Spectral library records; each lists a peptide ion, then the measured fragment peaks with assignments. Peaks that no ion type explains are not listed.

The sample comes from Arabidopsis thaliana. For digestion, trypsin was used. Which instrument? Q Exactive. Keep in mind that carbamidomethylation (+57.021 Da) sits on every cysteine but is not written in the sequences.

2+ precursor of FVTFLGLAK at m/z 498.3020
120.082 100 imm F
129.103 7 y1-H2O
130.087 4 y1-NH3
143.119 4 int. LG-CO
147.114 8 y1
157.135 2 int. LA-CO
171.114 3 int. LG
185.130 1 int. LA
200.141 2 y2-H2O
201.124 3 y2-NH3
218.152 9 y2
219.150 64 a2
221.129 8 int. TF-CO
233.166 1 int. FL-CO
242.152 2 int. GLA
247.146 10 b2
249.125 7 int. TF
261.161 4 int. FL
284.198 4 int. LGL
318.182 2 int. FLG
330.184 2 b3-H2O
331.236 4 y3
344.199 1 int. TFL-H2O
362.210 1 int. TFL
388.258 16 y4
419.230 9 int. TFLG
501.341 14 y5
648.412 9 y6
749.460 41 y7
848.528 4 y8
Assignment confidence: confident, 99%

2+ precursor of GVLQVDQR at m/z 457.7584
129.103 89 a2
157.098 19 b2
158.094 5 y1-NH3
175.120 25 y1
185.166 9 int. VL-CO
200.140 6 int. QV-CO
213.161 14 int. VL
228.135 5 int. QV
242.151 25 int. LQ
270.182 5 b3
286.151 7 y2-NH3
303.179 100 y2
314.169 18 y5-H2O(2+)
418.206 15 y3
517.275 46 y4
628.306 22 y5-NH3
645.335 52 y5
758.420 40 y6
Assignment confidence: confident, 99%

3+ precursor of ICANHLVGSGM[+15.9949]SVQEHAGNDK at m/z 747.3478
129.103 54 y1-H2O
130.087 35 y1-NH3
147.114 50 y1
262.141 14 y2
274.122 46 b2
321.157 25 y6(2+)
323.149 28 int. ANH
345.163 12 b3
433.205 70 y4
436.233 26 int. ANHL
441.197 16 b4-H2O
504.245 96 y5
568.269 50 a5
596.263 77 b5
613.281 28 b12-H2O(2+)
641.306 87 y6
684.817 25 y14-CH4SO(2+)
709.347 77 b6
716.816 31 y14(2+)
726.020 26 precursor-CH4SO(3+)
752.339 28 y7-H2O
766.356 40 y15(2+)
770.347 76 y7
791.395 30 b7-NH3
808.419 77 b7
880.393 28 y8-H2O
881.383 86 y8-NH3
898.404 100 y8
952.466 34 b9
991.486 16 b10-H2O
992.460 16 b10-NH3
997.480 35 y9
1009.495 25 b10
1084.508 59 y10
1432.626 27 y14
Assignment confidence: confident, 99%